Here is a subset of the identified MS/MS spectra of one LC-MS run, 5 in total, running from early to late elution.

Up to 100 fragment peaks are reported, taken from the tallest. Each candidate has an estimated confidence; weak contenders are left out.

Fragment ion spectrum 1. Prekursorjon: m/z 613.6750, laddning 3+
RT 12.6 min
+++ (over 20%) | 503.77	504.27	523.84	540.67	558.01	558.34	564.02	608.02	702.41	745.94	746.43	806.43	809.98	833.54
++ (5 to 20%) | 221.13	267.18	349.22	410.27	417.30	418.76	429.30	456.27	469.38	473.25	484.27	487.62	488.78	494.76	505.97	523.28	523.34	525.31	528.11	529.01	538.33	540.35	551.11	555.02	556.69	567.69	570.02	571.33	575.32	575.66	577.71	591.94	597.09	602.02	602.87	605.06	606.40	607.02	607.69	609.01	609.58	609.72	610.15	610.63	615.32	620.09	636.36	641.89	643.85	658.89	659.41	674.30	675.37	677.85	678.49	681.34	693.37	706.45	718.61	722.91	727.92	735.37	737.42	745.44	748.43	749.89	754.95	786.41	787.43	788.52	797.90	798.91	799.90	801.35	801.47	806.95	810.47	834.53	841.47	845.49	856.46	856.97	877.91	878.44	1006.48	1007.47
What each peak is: 658.89 [b12 2+], 675.37 [y7-H2O], 693.37 [y7], 702.41 [b13 2+], 737.42 [b14-NH3 2+], 745.94 [b14 2+], 746.43 [b14 2+ isotope], 749.89 [y14 2+], 801.47 [b15-NH3 2+], 806.43 [y15 2+], 809.98 [b15 2+], 810.47 [b15 2+ isotope], 833.54 [b7], 845.49 [b16 2+], 1006.48 [y10]
Possible sequences:
1) KVLKQVHPDTGISSKAM, 0.99

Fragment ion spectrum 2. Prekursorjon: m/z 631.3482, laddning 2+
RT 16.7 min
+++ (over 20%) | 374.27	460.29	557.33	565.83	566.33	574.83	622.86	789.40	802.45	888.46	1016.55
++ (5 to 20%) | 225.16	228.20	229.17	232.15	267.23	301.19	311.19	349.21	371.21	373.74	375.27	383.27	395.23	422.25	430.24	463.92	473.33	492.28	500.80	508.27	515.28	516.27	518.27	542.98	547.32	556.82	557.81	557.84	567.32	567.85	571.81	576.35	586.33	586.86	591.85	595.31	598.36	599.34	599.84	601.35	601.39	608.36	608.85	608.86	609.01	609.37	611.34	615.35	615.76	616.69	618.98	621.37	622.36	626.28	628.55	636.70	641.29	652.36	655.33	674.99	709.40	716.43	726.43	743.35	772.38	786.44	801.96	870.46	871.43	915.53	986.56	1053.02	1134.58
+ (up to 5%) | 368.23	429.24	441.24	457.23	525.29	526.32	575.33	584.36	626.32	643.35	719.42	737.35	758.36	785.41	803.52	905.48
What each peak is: 301.19 [y5 2+], 515.28 [y9-NH3 2+], 547.32 [b5], 556.82 [b10-H2O 2+], 565.83 [b10 2+], 566.33 [b10 2+ isotope], 567.32 [y10 2+], 584.36 [y5-NH3], 601.35 [y5], 622.36 [parent-H2O 2+], 622.86 [parent-NH3 2+], 643.35 [b6-H2O], 772.38 [b7-NH3], 785.41 [y7-NH3], 789.40 [b7], 802.45 [y7], 870.46 [b8-H2O], 871.43 [b8-NH3], 888.46 [b8], 915.53 [y8], 1016.55 [b9]
Possible sequences:
1) KSMISNQVKNL, 0.99

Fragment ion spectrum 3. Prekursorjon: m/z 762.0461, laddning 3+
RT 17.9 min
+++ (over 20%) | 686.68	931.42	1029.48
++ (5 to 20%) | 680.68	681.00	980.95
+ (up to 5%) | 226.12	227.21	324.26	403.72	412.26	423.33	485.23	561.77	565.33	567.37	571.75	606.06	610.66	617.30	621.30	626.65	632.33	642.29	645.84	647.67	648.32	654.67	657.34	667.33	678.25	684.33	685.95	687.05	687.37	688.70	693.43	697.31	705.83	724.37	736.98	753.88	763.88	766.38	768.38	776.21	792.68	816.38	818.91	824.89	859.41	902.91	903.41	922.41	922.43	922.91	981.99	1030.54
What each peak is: 565.33 [y4], 567.37 [b6], 686.68 [y19 3+], 693.43 [y5], 724.37 [y20 3+], 766.38 [y13 2+], 859.41 [y15 2+], 902.91 [y16 2+], 903.41 [y16 2+ isotope], 922.41 [y17-H2O 2+], 922.91 [y17-NH3 2+], 931.42 [y17 2+], 980.95 [y18 2+], 1029.48 [y19 2+]
Possible sequences:
1) LLPVGSADDGAHSQNEKLNRY, 0.90

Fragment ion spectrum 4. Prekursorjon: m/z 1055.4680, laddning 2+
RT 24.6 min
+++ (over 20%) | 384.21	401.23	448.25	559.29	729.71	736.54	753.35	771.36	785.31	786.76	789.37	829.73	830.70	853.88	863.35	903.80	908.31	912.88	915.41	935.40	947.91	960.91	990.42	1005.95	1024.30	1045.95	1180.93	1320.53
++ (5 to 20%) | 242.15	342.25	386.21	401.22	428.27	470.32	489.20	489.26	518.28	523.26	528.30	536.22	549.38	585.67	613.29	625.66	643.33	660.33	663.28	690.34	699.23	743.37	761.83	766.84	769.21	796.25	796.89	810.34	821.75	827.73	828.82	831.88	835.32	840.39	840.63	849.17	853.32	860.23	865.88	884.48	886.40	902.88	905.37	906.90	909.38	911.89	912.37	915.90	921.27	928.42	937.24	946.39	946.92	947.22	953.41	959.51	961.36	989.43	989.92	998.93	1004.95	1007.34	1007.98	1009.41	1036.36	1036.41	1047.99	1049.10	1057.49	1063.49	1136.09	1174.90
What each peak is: 523.26 [y9-H2O 2+], 559.29 [b6], 660.33 [b7], 766.84 [b14 2+], 771.36 [b8-H2O], 789.37 [b8], 886.40 [b9], 902.88 [b16-NH3 2+], 935.40 [y8], 960.91 [b17 2+], 989.43 [b18 2+], 989.92 [b18 2+ isotope], 1045.95 [parent-H2O 2+], 1063.49 [y9], 1320.53 [y11]
Possible sequences:
1) SDVVSATEPC[Carbamidomethyl]KPC[Carbamidomethyl]TEC[Carbamidomethyl]VGL via the M+1 peak, 0.99

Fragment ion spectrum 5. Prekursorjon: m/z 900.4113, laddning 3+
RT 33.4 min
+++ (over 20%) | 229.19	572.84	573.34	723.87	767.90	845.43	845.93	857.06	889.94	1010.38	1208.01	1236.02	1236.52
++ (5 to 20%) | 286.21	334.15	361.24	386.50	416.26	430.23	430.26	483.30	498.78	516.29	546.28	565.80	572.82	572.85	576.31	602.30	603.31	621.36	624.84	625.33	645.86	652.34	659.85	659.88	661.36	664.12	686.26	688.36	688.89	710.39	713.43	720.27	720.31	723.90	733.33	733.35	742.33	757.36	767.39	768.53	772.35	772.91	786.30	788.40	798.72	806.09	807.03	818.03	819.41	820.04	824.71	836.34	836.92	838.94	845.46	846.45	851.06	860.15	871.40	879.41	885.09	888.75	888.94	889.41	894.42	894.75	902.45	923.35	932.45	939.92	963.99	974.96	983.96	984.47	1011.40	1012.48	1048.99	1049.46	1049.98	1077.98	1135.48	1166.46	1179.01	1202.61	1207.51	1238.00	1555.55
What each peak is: 430.23 [y5], 572.82 [b10 2+], 602.30 [y7], 603.31 [y7 isotope], 659.85 [b12 2+], 688.36 [b13 2+], 723.87 [b14 2+], 733.33 [y8], 767.39 [b15 2+], 767.90 [b15 2+ isotope], 836.34 [y9], 836.92 [b17-NH3 2+], 845.43 [b17 2+], 888.94 [b18 2+], 894.42 [parent-H2O 3+], 894.75 [parent-NH3 3+], 923.35 [y10], 932.45 [b19 2+], 974.96 [b20-H2O 2+], 983.96 [b20 2+], 984.47 [b20 2+ isotope], 1010.38 [y11], 1011.40 [y11 isotope], 1049.46 [b21 2+], 1077.98 [b22 2+], 1135.48 [b23 2+], 1166.46 [y13], 1179.01 [b24 2+], 1207.51 [b25 2+], 1236.02 [b26 2+], 1236.52 [b26 2+ isotope]
Possible sequences:
1) WGTKIKDAMICAGASGVSSCMGDSGGPL, 0.99

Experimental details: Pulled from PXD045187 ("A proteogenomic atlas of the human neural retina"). The sample is from Homo sapiens. Proteogenomic atlas of the healthy human neural retina, combining long-read RNA sequencing, whole-genome sequencing and shotgun proteomics to find novel transcript and protein isoforms. Neural retina from three donors without visual impairment was digested with several proteases to maximise coverage and searched against a custom database of predicted novel open reading frames. Experimental condition: material: neural retina; clinical group: healthy (no visual impairment). Protease: chymotrypsin. The mass spectrometer used for acquisition was timsTOF Pro 2.